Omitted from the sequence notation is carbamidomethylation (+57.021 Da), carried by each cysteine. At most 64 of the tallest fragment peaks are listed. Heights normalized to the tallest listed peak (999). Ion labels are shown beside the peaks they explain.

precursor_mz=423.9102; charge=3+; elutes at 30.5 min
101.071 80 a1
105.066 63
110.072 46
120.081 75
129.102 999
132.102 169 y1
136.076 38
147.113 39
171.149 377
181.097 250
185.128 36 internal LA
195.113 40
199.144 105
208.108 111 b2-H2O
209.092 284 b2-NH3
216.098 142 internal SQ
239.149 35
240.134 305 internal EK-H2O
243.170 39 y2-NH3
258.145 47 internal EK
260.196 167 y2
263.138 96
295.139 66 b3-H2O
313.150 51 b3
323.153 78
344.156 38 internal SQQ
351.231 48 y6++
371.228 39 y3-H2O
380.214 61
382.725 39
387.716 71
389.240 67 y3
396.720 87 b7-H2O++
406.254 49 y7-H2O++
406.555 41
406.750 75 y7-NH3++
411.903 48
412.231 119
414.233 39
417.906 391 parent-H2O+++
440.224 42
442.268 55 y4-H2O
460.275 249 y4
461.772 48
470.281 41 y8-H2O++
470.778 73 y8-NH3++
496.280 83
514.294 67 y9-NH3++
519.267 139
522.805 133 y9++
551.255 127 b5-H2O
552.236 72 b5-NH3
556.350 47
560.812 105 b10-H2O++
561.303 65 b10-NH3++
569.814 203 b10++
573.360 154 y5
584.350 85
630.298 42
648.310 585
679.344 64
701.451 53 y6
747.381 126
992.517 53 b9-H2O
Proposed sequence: QPSQQKLAEKL, probability 99%
Elemental formula: C55H96N16O18 | Monoisotopic mass: 1268.7089 Da | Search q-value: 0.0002 | Precursor neutral mass: 1268.709 Da | Order not shown by the fragments: Q1-P2

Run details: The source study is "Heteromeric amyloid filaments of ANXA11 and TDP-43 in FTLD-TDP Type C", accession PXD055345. Species: Homo sapiens. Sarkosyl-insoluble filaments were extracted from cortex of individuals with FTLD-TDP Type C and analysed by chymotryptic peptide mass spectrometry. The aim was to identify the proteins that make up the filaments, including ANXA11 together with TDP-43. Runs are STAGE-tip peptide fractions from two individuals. Experimental condition: material: prefrontal cortex, sarkosyl-insoluble filament extract; clinical group: FTLD-TDP type C; extract: sarkosyl-insoluble, chymotrypsin digest; fraction: 2. The enzyme used for digestion was chymotrypsin. These are HCD spectra acquired on Q Exactive Plus.